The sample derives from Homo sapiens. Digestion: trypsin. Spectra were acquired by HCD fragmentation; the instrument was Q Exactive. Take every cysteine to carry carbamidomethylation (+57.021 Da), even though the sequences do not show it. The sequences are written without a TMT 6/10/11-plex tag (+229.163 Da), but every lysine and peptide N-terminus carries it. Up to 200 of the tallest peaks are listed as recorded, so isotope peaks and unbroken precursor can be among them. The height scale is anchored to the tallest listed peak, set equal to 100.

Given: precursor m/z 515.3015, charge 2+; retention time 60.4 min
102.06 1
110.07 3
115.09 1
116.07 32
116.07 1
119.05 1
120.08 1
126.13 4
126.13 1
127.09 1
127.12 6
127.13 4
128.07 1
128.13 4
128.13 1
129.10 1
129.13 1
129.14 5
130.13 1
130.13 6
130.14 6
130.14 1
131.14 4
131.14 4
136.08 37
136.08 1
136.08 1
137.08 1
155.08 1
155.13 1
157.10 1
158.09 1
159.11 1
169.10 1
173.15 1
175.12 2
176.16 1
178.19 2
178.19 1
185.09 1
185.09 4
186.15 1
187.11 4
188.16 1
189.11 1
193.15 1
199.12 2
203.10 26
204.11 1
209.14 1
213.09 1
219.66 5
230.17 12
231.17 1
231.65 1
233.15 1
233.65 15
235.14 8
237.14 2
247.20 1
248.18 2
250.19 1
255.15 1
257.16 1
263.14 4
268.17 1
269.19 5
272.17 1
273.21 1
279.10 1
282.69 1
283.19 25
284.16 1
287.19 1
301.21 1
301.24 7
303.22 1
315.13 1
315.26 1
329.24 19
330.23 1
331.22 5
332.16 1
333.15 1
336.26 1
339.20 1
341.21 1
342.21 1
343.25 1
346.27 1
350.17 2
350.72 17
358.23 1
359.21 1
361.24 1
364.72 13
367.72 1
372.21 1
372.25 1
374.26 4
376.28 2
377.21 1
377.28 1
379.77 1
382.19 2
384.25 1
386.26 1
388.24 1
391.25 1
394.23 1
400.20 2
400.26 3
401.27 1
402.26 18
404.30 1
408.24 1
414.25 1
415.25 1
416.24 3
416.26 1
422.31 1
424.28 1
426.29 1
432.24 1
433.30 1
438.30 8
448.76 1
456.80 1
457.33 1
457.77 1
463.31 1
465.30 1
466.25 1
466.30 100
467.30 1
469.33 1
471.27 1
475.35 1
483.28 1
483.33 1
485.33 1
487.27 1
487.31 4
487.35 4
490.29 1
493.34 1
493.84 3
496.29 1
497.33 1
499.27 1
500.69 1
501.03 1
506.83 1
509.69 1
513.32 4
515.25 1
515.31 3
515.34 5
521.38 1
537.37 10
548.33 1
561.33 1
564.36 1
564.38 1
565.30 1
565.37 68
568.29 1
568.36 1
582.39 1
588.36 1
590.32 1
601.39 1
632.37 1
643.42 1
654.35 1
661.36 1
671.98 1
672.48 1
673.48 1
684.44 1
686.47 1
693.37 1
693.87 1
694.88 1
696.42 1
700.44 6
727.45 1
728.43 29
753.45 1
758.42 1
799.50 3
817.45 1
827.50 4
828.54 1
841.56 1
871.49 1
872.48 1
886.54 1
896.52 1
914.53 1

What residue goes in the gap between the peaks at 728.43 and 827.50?
The match is valine (V): gap 99.07, residue mass 99.07.

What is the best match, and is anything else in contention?
VHVYVSP
Reliability: highly likely, 95%
Alternatives: none close

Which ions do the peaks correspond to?
y1 = 116.07, y2 = 203.10, b1 = 329.24, b2 = 466.30, b3 = 565.37, b4 = 728.43, b4++ = 364.72, b5 = 827.50, b5++ = 414.25, b6 = 914.53, b6++ = 457.77, y2-H2O = 185.09, y3-H2O = 284.16, b6-H2O = 896.52, b6-H2O++ = 448.76, a1 = 301.24, a2 = 438.30, a3 = 537.37, a4 = 700.44, a5 = 799.50, a6 = 886.54, int. VS-CO = 159.11, int. VS-H2O = 169.10, int. VS = 187.11, int. HV-CO = 209.14, int. VY-CO = 235.14, int. HV = 237.14, int. VY = 263.14, int. YVS-H2O = 332.16, int. YVS = 350.17, int. HVY = 400.20, int. HVYV = 499.27, imm. H = 110.07, imm. Y = 136.08, tag ion = 230.17, reporter = 126.13, reporter = 126.13, reporter = 127.12, reporter = 127.13, reporter = 128.13, reporter = 128.13, reporter = 129.13, reporter = 129.14, reporter = 130.13, reporter = 130.13, reporter = 130.14, reporter = 130.14, reporter = 131.14, reporter = 131.14, imm. Y iso1 = 137.08, y2 iso1 = 204.11, tag ion iso1 = 231.17, b2 iso1 = 467.30